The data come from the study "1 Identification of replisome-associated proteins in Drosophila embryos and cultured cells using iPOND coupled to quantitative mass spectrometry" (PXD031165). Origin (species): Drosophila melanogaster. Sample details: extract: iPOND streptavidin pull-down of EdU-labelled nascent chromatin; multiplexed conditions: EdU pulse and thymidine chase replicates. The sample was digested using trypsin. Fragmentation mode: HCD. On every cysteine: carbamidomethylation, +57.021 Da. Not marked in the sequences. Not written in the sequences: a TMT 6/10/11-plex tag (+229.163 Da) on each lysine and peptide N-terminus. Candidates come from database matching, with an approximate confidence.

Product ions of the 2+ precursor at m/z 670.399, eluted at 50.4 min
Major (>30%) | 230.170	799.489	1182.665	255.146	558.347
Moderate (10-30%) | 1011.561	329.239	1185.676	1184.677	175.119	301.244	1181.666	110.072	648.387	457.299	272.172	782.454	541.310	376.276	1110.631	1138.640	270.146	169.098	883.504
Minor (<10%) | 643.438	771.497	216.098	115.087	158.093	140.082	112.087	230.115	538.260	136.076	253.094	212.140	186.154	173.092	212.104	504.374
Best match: VQTLQPATPR, probability 99%
Taxon: Drosophila melanogaster; Neutral mass: 1338.783 Da; Stretches of unproven order: L4-Q5, P6-T8
Explained peaks:
175.119	y1 +R
272.172	y2 +P
541.310	y5 +PAT
782.454	y7 +LQ
883.504	y8 +T
1011.561	y9 +Q
329.239	b1 +V
457.299	b2 +Q
558.347	b3 +T
799.489	b5 +LQ
158.093	y1-NH3
255.146	y2-NH3
301.244	a1
771.497	a5
169.098	int(PA)
173.092	int(AT)
212.104	int(QT-H2O)
230.115	int(QT)
270.146	int(PAT)
112.087	immonium R-NH3
230.170	tag ion